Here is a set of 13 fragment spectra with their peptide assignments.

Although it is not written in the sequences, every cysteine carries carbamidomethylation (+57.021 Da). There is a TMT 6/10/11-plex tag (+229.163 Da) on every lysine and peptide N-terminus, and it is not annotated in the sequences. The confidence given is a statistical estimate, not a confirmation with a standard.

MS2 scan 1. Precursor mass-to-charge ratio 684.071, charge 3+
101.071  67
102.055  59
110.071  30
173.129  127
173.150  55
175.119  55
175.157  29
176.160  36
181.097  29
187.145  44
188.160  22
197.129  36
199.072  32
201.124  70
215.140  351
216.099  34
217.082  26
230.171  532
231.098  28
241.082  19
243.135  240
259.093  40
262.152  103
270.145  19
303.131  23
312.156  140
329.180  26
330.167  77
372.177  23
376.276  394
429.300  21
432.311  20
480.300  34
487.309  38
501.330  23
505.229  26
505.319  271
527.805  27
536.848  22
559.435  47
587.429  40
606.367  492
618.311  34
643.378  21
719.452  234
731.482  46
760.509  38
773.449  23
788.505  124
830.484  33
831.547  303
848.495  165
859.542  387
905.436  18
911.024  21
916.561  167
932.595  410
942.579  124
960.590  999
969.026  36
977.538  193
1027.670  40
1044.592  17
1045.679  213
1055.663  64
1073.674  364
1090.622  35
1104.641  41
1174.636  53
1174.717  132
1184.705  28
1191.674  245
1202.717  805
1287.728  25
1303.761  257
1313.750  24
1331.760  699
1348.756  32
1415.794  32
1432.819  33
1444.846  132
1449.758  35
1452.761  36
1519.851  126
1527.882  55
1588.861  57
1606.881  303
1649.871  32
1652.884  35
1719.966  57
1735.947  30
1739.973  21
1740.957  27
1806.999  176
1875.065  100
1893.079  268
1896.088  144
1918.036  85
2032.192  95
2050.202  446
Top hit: KSGGATIEELTEK
Conf.: 99%
Explained intensity: 74%; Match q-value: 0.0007; Source protein: Protein SON (SON, P18583)
What each peak is: 376.276 [y1], 505.319 [y2], 606.367 [y3], 719.452 [y4], 848.495 [y5], 977.538 [y6], 1090.622 [y7], 1191.674 [y8], 587.429 [b1], 731.482 [b3], 788.505 [b4], 859.542 [b5], 960.590 [b6], 1073.674 [b7], 1202.717 [b8], 1331.760 [b9], 1444.846 [b10], 773.449 [b11(2+)], 487.309 [y2-H2O], 830.484 [y5-H2O], 1174.636 [y8-NH3], 942.579 [b6-H2O], 1055.663 [b7-H2O], 1184.705 [b8-H2O], 1313.750 [b9-H2O], 1527.882 [b11-H2O], 559.435 [a1], 760.509 [a4], 831.547 [a5], 932.595 [a6], 1045.679 [a7], 1174.717 [a8], 1303.761 [a9], 2050.202 [precursor], 187.145 [internal TI-CO], 197.129 [internal TI-H2O], 215.140 [internal TI], 231.098 [internal TE], 241.082 [internal EE-H2O], 243.135 [internal IE], 259.093 [internal EE], 372.177 [internal IEE], 102.055 [imm. E], 230.171 [whole tag]

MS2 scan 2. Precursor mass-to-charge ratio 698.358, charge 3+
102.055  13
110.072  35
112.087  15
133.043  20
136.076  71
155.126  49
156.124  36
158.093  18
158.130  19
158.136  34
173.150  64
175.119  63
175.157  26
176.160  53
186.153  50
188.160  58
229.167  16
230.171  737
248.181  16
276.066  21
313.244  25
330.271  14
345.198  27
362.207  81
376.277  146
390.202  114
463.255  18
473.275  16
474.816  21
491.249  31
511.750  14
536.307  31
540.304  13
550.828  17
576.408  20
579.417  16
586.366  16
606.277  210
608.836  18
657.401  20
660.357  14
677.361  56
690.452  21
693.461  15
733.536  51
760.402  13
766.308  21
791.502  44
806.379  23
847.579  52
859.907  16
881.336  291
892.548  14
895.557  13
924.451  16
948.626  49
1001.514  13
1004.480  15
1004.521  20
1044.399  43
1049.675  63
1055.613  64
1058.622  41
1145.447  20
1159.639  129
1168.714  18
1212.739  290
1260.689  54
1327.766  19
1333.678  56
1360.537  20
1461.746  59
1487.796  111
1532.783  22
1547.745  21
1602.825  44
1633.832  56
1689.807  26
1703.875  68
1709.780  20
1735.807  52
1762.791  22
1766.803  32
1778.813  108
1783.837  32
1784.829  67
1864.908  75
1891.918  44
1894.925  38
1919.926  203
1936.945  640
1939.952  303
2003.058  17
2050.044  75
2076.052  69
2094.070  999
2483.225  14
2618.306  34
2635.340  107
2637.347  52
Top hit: CTDCDYTTNKK
Conf.: 99%
Explained intensity: 36%; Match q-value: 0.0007
What each peak is: 376.277 [y1], 733.536 [y2], 847.579 [y3], 948.626 [y4], 474.816 [y4(2+)], 1049.675 [y5], 1212.739 [y6], 1327.766 [y7], 1487.796 [y8], 1602.825 [y9], 1703.875 [y10], 390.202 [b1], 491.249 [b2], 606.277 [b3], 766.308 [b4], 881.336 [b5], 1044.399 [b6], 1145.447 [b7], 1360.537 [b9], 362.207 [a1], 463.255 [a2], 133.043 [imm. C(cam)], 136.076 [imm. Y], 230.171 [whole tag]

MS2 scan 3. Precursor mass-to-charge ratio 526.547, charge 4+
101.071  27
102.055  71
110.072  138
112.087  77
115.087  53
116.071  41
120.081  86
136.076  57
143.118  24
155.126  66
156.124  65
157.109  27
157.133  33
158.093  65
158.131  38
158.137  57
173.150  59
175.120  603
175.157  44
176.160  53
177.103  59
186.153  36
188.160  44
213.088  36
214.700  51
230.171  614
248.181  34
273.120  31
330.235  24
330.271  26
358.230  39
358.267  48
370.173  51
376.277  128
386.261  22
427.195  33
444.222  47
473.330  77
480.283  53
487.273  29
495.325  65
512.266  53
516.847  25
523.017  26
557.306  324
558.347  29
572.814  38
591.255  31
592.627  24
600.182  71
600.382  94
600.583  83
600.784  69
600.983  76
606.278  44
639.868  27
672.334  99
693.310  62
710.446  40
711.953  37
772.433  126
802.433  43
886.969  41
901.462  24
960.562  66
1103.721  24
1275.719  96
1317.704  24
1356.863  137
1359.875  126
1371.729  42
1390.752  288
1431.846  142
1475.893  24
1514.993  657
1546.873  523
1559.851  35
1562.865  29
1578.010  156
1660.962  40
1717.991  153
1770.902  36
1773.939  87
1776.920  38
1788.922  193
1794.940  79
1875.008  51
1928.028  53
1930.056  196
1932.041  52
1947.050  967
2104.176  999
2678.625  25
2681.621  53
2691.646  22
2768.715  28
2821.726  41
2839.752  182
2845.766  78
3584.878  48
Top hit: QEKDKDDLGPDR
Conf.: 99%
Explained intensity: 28%; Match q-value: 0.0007; Source protein: GTPase-activating protein and VPS9 domain-containing protein 1 (GAPVD1, Q14C86)
What each peak is: 175.120 [y1], 444.222 [y4], 557.306 [y5], 672.334 [y6], 572.814 [y8(2+)], 358.230 [b1], 487.273 [b2], 480.283 [b4(2+)], 1431.846 [b6], 1546.873 [b7], 157.109 [y1-H2O], 158.093 [y1-NH3], 273.120 [y2-NH3], 370.173 [y3-NH3], 427.195 [y4-NH3], 330.235 [a1], 101.071 [imm. Q], 102.055 [imm. E], 112.087 [imm. R-NH3], 230.171 [whole tag]

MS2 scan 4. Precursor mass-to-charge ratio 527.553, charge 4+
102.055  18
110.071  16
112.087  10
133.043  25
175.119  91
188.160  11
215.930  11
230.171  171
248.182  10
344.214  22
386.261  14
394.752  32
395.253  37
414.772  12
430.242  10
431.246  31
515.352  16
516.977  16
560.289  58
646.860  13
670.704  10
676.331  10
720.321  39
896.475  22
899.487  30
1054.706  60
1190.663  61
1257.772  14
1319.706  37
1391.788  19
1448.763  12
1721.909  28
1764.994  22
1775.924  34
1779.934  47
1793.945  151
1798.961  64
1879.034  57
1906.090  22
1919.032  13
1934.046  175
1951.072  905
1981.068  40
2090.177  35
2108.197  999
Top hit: NSECLKEQQKR
Conf.: 90%
Explained intensity: 18%; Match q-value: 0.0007; Source protein: Schlafen family member 5 (SLFN5, Q08AF3)
What each peak is: 175.119 [y1], 394.752 [y4(2+)], 344.214 [b1], 431.246 [b2], 560.289 [b3], 720.321 [b4], 1190.663 [b6], 1319.706 [b7], 515.352 [y2-NH3], 1257.772 [y6-NH3], 102.055 [imm. E], 112.087 [imm. R-NH3], 133.043 [imm. C(cam)], 230.171 [whole tag]

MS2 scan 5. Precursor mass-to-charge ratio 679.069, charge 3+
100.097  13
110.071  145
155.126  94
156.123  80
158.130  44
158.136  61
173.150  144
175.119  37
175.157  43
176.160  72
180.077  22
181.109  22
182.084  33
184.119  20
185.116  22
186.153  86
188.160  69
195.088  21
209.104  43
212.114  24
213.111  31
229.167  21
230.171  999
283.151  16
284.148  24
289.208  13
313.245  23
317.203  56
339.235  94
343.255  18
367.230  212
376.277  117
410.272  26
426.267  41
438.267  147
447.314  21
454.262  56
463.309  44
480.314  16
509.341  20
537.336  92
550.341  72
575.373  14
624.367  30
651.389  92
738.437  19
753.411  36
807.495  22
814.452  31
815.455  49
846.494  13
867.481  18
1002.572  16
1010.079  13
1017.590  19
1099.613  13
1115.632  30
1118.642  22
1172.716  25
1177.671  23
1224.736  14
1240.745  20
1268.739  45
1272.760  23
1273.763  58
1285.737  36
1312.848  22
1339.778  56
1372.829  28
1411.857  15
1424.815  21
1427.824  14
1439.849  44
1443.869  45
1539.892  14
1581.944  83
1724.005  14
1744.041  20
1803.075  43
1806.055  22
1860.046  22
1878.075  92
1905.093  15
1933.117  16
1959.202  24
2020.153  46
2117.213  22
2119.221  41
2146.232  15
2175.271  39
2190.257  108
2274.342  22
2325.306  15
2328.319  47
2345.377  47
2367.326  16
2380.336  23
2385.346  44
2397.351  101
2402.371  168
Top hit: SHPFIKEYQAK
Conf.: 90%
Explained intensity: 30%; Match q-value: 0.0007; Source protein: Coatomer subunit epsilon (COPE, O14579)
What each peak is: 376.277 [y1], 447.314 [y2], 575.373 [y3], 738.437 [y4], 867.481 [y5], 1224.736 [y6], 1581.944 [y9], 317.203 [b1], 454.262 [b2], 289.208 [a1], 426.267 [a2], 110.071 [imm. H], 230.171 [whole tag]

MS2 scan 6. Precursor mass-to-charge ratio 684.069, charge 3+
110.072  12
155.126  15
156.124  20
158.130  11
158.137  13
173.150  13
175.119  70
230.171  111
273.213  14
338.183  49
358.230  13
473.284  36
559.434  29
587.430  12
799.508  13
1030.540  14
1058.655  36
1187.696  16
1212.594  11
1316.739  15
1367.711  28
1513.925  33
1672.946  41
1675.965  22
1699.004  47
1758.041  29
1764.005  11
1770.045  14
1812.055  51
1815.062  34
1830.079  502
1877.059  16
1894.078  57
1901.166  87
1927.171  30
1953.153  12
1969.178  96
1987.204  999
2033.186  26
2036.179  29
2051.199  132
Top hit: KM(+15.99)EEVKEANIR
Conf.: 90%
Explained intensity: 15%; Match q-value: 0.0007; Source protein: Poly [ADP-ribose] polymerase 1 (PARP1, P09874)
What each peak is: 175.119 [y1], 473.284 [y4], 1058.655 [y7], 1187.696 [y8], 1316.739 [y9], 587.430 [b1], 799.508 [b3-CH4SO], 1513.925 [b7-CH4SO], 1699.004 [b9-CH4SO], 559.434 [a1], 230.171 [whole tag]

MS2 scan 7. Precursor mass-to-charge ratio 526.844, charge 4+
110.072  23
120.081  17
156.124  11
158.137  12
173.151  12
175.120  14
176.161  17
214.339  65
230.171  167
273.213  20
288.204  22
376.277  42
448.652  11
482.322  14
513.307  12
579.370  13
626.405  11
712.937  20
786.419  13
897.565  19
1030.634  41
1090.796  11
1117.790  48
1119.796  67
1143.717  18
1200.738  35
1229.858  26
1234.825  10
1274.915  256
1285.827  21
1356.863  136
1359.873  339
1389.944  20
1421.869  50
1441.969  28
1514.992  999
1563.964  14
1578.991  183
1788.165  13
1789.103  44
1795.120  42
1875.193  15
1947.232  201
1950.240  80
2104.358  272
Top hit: SKGGIEIVKEK
Conf.: 90%
Explained intensity: 20%; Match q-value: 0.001; Source protein: Serine/threonine-protein kinase PRP4 homolog (PRP4K, Q13523)
What each peak is: 376.277 [y1], 1788.165 [y10], 1030.634 [b6], 1143.717 [b7], 1356.863 [y8-NH3], 2104.358 [precursor], 230.171 [whole tag]

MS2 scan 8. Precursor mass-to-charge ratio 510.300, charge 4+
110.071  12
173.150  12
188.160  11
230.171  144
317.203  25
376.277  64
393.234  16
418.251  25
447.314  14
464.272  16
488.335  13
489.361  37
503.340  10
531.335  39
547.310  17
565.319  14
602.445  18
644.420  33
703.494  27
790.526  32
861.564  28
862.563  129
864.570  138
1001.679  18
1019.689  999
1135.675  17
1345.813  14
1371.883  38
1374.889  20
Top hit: YATQPLDKTDAK
Conf.: 90%
Explained intensity: 16%; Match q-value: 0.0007; Source protein: Transcription factor 20 (TCF20, Q9UGU0)
What each peak is: 376.277 [y1], 447.314 [y2], 1135.675 [y6], 1345.813 [y8], 393.234 [b1], 464.272 [b2], 565.319 [b3], 547.310 [b3-H2O], 230.171 [whole tag]

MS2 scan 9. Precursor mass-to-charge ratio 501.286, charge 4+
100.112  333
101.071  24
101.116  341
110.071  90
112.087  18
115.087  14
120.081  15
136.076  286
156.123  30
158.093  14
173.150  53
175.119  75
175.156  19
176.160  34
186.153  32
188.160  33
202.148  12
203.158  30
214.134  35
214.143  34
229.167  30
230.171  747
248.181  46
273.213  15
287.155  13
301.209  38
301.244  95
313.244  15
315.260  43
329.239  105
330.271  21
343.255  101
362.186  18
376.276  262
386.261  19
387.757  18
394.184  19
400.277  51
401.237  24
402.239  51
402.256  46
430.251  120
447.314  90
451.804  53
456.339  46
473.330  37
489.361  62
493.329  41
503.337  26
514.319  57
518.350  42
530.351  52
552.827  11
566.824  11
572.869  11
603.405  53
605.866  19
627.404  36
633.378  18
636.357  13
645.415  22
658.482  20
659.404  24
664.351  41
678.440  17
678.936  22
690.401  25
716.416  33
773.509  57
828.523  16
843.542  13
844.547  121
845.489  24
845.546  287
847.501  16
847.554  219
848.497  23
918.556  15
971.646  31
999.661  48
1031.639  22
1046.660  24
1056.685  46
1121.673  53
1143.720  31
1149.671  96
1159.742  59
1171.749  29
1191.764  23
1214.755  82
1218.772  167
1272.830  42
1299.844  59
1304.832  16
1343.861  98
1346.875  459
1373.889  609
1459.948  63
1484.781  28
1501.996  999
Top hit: AEAYQKYGDAAK
Conf.: 90%
Explained intensity: 24%; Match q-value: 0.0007; Source protein: Flotillin-2 (FLOT2, Q14254)
What each peak is: 376.276 [y1], 447.314 [y2], 518.350 [y3], 633.378 [y4], 690.401 [y5], 605.866 [y7(2+)], 301.209 [b1], 430.251 [b2], 664.351 [b4], 1149.671 [b6], 1484.781 [b9], 566.824 [b6-NH3(2+)], 273.213 [a1], 402.256 [a2], 636.357 [a4], 1121.673 [a6], 101.071 [imm. Q], 136.076 [imm. Y], 230.171 [whole tag]

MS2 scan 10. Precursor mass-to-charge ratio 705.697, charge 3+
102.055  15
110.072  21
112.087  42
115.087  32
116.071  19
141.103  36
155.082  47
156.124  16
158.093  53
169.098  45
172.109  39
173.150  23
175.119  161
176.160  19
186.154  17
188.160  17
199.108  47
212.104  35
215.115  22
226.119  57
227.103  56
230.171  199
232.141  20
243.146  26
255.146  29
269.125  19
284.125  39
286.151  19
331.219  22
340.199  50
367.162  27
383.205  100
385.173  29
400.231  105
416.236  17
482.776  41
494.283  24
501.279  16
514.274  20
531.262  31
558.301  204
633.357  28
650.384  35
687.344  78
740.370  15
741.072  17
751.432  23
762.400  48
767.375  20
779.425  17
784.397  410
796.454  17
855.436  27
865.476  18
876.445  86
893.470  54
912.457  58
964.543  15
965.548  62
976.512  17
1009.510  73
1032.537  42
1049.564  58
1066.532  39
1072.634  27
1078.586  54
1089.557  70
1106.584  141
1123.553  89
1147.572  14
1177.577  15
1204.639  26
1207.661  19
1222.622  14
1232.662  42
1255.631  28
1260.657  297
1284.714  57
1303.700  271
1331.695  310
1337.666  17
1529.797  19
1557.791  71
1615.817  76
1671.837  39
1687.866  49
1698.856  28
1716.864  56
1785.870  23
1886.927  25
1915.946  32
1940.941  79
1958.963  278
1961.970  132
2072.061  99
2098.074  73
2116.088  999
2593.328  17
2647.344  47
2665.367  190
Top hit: TYRENVGGPGAPEGTPAGR
Conf.: 99%
Explained intensity: 56%; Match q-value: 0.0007; Source protein: BRD4-interacting chromatin-remodeling complex-associated protein (BICRA, Q9NZM4)
What each peak is: 175.119 [y1], 232.141 [y2], 400.231 [y4], 501.279 [y5], 558.301 [y6], 687.344 [y7], 784.397 [y8], 855.436 [y9], 912.457 [y10], 1009.510 [y11], 1066.532 [y12], 1123.553 [y13], 1222.622 [y14], 331.219 [b1], 494.283 [b2], 650.384 [b3], 779.425 [b4], 893.470 [b5], 1049.564 [b7], 1106.584 [b8], 1260.657 [b10], 1331.695 [b11], 1557.791 [b13], 158.093 [y1-NH3], 215.115 [y2-NH3], 286.151 [y3-NH3], 383.205 [y4-NH3], 767.375 [y8-NH3], 633.357 [b3-NH3], 762.400 [b4-NH3], 876.445 [b5-NH3], 1032.537 [b7-NH3], 1089.557 [b8-NH3], 751.432 [a4], 865.476 [a5], 1078.586 [a8], 1232.662 [a10], 1303.700 [a11], 1529.797 [a13], 141.103 [internal AP-CO], 155.082 [internal GP], 169.098 [internal AP], 199.108 [internal TP], 212.104 [internal GGP], 226.119 [internal PGA], 227.103 [internal PE], 269.125 [internal GGPG], 284.125 [internal PEG], 385.173 [internal PEGT], 102.055 [imm. E], 112.087 [imm. R-NH3], 230.171 [whole tag]

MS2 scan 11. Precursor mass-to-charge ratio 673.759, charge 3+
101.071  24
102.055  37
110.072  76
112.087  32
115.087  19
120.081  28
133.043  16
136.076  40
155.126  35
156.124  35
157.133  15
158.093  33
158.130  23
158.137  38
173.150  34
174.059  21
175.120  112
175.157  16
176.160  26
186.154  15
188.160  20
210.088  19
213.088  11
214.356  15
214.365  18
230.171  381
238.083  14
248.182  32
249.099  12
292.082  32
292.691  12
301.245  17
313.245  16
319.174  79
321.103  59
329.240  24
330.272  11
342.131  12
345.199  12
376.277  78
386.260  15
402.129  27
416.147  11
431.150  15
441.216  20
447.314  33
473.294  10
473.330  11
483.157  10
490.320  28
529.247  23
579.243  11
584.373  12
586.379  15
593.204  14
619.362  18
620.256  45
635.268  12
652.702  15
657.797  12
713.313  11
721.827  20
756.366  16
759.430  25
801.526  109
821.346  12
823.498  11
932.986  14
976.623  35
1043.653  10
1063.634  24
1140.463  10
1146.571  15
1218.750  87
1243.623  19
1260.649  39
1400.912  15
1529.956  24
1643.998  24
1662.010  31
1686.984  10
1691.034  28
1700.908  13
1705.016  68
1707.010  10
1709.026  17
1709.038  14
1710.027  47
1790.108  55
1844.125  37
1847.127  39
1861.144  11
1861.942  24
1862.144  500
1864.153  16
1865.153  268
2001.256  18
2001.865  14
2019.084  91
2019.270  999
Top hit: VKDIEKENK
Conf.: 90%
Explained intensity: 41%; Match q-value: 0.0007; Source protein: Girdin (CCDC88A, Q3V6T2)
What each peak is: 376.277 [y1], 490.320 [y2], 619.362 [y3], 976.623 [y4], 1218.750 [y6], 1691.034 [y8], 329.240 [b1], 801.526 [b3], 1043.653 [b5], 1400.912 [b6], 1529.956 [b7], 1643.998 [b8], 473.294 [y2-NH3], 301.245 [a1], 2019.270 [precursor], 102.055 [imm. E], 230.171 [whole tag]

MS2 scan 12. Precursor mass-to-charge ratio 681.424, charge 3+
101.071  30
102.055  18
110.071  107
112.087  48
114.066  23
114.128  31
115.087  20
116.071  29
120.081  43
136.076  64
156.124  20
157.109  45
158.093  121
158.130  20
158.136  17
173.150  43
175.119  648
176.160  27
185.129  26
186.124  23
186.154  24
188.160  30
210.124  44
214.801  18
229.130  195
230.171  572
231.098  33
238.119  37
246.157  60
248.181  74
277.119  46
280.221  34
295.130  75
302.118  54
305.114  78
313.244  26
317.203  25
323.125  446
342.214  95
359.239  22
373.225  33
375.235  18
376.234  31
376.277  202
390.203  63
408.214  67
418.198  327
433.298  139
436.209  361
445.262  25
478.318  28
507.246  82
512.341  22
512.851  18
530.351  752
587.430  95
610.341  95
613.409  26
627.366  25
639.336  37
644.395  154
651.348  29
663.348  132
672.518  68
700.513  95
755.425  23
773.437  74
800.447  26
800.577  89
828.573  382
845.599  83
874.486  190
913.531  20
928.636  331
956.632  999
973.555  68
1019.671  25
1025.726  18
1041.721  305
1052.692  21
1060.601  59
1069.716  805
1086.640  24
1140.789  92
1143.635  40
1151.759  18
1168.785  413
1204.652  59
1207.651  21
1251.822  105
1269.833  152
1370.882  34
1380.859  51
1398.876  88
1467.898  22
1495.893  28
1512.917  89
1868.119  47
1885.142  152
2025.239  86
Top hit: KLQQLVTENPGK
Conf.: 99%
Explained intensity: 58%; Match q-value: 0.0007; Source protein: Nucleotidyltransferase MB21D2 (MB21D2, Q8IYB1)
What each peak is: 376.277 [y1], 433.298 [y2], 530.351 [y3], 644.395 [y4], 773.437 [y5], 874.486 [y6], 973.555 [y7], 1086.640 [y8], 587.430 [b1], 700.513 [b2], 828.573 [b3], 956.632 [b4], 1069.716 [b5], 1168.785 [b6], 1269.833 [b7], 1398.876 [b8], 1512.917 [b9], 512.341 [y3-H2O], 627.366 [y4-NH3], 755.425 [y5-H2O], 1052.692 [b5-NH3], 1151.759 [b6-NH3], 1251.822 [b7-H2O], 1380.859 [b8-H2O], 1495.893 [b9-NH3], 672.518 [a2], 800.577 [a3], 928.636 [a4], 1041.721 [a5], 1140.789 [a6], 1370.882 [a8], 231.098 [internal TE], 101.071 [imm. Q], 102.055 [imm. E], 230.171 [whole tag]

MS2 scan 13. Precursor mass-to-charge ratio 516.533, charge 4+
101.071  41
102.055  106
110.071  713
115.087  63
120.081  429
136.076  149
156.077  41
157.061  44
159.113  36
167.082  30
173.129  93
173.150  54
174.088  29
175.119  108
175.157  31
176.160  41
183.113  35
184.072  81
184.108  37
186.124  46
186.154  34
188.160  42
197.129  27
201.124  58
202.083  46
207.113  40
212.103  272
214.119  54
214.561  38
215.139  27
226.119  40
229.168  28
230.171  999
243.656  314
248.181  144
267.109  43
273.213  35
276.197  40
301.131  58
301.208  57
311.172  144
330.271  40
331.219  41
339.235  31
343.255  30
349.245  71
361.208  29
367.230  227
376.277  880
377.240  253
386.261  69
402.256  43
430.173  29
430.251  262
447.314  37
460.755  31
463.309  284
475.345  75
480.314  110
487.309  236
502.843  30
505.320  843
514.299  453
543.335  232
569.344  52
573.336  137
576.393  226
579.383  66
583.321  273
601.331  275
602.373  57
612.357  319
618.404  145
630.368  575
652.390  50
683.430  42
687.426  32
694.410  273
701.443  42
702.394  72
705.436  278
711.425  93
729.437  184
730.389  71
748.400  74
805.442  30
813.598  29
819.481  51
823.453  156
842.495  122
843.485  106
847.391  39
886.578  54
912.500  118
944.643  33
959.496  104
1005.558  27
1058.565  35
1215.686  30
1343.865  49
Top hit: FHSFPNVYHELSK
Conf.: 99%
Explained intensity: 46%; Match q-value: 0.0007; Source protein: Lysophospholipase-like protein 1 (LYPLAL1, Q5VWZ2)
What each peak is: 376.277 [y1], 463.309 [y2], 576.393 [y3], 705.436 [y4], 842.495 [y5], 1005.558 [y6], 377.240 [b1], 514.299 [b2], 601.331 [b3], 748.400 [b4], 959.496 [b6], 1058.565 [b7], 687.426 [y4-H2O], 583.321 [b3-H2O], 730.389 [b4-H2O], 349.245 [a1], 573.336 [a3], 311.172 [internal PNV], 430.173 [internal YHE], 102.055 [imm. E], 110.071 [imm. H], 120.081 [imm. F], 136.076 [imm. Y], 230.171 [whole tag]

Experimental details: The material is from Homo sapiens. Protease used: trypsin. Note that the instrument was Q Exactive HF-X. Fragment m/z values are singly charged equivalents where a charge could be assigned, and as recorded otherwise.